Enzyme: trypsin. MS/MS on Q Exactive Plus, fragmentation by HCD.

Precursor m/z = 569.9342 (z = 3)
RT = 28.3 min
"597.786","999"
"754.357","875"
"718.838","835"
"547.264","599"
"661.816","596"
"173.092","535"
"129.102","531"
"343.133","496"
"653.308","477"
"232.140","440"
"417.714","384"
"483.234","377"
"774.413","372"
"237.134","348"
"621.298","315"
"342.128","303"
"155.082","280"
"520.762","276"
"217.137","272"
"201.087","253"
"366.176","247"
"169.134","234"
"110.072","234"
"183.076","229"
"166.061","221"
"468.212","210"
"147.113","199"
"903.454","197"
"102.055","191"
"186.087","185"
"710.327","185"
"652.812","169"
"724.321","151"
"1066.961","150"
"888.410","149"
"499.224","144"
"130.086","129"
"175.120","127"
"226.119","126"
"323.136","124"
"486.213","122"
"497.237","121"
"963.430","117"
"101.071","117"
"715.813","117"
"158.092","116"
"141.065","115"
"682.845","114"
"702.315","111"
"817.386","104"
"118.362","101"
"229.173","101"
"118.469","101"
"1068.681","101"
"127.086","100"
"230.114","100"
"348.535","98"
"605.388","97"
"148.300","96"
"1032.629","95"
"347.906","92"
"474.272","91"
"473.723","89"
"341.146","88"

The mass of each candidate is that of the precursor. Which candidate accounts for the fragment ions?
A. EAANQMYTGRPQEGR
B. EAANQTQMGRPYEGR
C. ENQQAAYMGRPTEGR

Option B, EAANQTQMGRPYEGR. Matched b and y ions stand at 7 for A, 11 for B and 3 for C.

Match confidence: 0.99
Labelled peaks:
immonium Q	101.071
a1	102.055
y1-NH3	158.092
a2	173.092
y1	175.120
b2-H2O	183.076
internal-AN	186.087
b2	201.087
internal-QT	230.114
y2	232.140
y7(2+)	417.714
y8(2+)	483.234
y9(2+)	547.264
y10(2+)	597.786
y5	621.298
y11-H2O(2+)	652.812
y11-NH3(2+)	653.308
y11(2+)	661.816
y12-NH3(2+)	710.327
y12(2+)	718.838
y13(2+)	754.357
y7-NH3	817.386